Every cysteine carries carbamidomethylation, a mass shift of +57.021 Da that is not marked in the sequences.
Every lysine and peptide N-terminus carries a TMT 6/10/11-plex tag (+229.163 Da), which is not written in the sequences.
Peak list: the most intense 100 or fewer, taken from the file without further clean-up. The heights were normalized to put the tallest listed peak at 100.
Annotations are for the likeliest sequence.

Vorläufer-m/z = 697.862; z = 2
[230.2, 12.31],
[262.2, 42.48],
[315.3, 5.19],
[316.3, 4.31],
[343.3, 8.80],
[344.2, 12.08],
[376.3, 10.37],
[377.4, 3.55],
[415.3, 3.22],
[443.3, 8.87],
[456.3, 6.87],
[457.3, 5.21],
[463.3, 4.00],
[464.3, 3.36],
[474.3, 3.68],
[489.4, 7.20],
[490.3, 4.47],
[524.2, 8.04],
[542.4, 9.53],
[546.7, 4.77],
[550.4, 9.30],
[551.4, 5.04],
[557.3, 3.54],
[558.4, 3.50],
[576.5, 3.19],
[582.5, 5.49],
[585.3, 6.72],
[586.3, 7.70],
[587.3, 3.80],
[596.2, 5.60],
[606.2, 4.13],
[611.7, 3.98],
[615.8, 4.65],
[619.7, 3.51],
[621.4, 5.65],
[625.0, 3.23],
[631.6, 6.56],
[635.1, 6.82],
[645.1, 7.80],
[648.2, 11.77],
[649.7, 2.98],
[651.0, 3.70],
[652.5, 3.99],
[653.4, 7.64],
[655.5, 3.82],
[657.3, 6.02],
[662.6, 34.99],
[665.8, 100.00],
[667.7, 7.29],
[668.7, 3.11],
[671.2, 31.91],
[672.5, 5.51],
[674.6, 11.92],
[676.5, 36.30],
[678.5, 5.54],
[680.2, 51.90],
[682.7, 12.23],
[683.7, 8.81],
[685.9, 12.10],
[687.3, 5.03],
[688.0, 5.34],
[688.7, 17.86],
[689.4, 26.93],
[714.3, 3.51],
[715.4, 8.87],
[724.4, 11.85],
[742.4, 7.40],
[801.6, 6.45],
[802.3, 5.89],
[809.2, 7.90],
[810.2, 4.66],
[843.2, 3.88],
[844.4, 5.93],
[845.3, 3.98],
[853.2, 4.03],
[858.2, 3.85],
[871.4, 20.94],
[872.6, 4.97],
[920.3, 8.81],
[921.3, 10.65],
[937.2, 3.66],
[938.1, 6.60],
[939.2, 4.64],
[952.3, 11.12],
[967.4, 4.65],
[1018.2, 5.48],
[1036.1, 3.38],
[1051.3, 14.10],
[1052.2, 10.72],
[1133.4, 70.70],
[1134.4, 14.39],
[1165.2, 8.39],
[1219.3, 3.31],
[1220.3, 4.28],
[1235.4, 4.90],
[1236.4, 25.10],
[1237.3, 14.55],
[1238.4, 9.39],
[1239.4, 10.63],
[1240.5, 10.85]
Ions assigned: 262.2 -> y(2), 952.3 -> y(8), 1051.3 -> y(9), 344.2 -> b(1), 443.3 -> b(2), 542.4 -> b(3), 671.2 -> b(4), 742.4 -> b(5), 871.4 -> b(6), 1133.4 -> b(8), 635.1 -> y(5)-H2O, 524.2 -> y(4) or b(3)-H2O, 724.4 -> y(6) or b(5)-H2O, 688.7 -> precursor-H2O++, 1052.2 -> y(9) isotope, 1134.4 -> b(8) isotope
Top hit: NVVEAQ(deam)FDSR - 0.99
Formula: C57[13C]4H96N15[15N]O21
Theoretical neutral mass: 1393.7040 Da
Share of listed intensity explained: 28%
Bond coverage: 7 of 9
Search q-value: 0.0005
Precursor neutral mass: 1393.709 Da
Order taken from the database: F7-D8, S9-R10

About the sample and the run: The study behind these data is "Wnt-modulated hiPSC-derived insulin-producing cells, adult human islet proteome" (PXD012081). The specimen is from Homo sapiens. Sample details: run type: fraction series; material: hiPSC-derived pancreatic endocrine cells and adult pancreatic islets (mixed in TMT pool); extract: basic pH reversed-phase peptide fraction. The digestion used trypsin. Spectra from Orbitrap Fusion, fragmentation method CID. Fragment tolerance: 0.5 m/z.